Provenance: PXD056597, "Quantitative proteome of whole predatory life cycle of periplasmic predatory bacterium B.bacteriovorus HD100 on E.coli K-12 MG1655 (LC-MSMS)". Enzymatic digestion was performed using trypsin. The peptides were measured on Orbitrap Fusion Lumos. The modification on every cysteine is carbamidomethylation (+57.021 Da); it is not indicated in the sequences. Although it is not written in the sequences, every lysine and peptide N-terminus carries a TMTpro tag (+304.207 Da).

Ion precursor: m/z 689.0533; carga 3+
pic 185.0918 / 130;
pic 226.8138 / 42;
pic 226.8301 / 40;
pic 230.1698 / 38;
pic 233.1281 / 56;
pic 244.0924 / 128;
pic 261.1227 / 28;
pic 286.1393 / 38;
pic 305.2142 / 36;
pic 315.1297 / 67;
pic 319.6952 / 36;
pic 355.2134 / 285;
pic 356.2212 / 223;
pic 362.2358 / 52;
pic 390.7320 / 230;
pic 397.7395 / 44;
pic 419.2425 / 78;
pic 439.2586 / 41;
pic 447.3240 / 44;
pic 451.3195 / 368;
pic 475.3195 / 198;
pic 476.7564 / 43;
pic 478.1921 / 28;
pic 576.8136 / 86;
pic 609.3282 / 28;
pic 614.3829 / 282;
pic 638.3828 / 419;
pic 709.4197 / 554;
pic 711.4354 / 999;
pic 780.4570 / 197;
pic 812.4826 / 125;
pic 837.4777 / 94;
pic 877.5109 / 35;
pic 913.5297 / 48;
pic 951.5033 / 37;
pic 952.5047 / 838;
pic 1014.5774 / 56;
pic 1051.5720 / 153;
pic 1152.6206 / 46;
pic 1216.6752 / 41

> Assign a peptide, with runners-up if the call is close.
GIYAAGDVTTTPYK (confidence 0.99)

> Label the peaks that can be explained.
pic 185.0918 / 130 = ?;
pic 226.8138 / 42 = ?;
pic 226.8301 / 40 = ?;
pic 230.1698 / 38 = ?;
pic 233.1281 / 56 = int. PY-CO;
pic 244.0924 / 128 = int. AGD;
pic 261.1227 / 28 = int. PY;
pic 286.1393 / 38 = ?;
pic 305.2142 / 36 = tag ion;
pic 315.1297 / 67 = int. AAGD;
pic 319.6952 / 36 = ?;
pic 355.2134 / 285 = ?;
pic 356.2212 / 223 = y3++;
pic 362.2358 / 52 = b1;
pic 390.7320 / 230 = ?;
pic 397.7395 / 44 = y4-H2O++;
pic 419.2425 / 78 = ?;
pic 439.2586 / 41 = ?;
pic 447.3240 / 44 = a2;
pic 451.3195 / 368 = y1;
pic 475.3195 / 198 = b2;
pic 476.7564 / 43 = ?;
pic 478.1921 / 28 = ?;
pic 576.8136 / 86 = ?;
pic 609.3282 / 28 = ?;
pic 614.3829 / 282 = y2;
pic 638.3828 / 419 = b3;
pic 709.4197 / 554 = b4;
pic 711.4354 / 999 = y3;
pic 780.4570 / 197 = b5;
pic 812.4826 / 125 = y4;
pic 837.4777 / 94 = b6;
pic 877.5109 / 35 = ?;
pic 913.5297 / 48 = y5;
pic 951.5033 / 37 = ?;
pic 952.5047 / 838 = b7;
pic 1014.5774 / 56 = y6;
pic 1051.5720 / 153 = b8;
pic 1152.6206 / 46 = b9;
pic 1216.6752 / 41 = ?

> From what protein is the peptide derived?
Alkyl hydroperoxide reductase, subunit F (ahpF, Q6MK91), residues 484 to 497.

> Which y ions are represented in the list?
y1, y2, y3, y4, y5 and y6.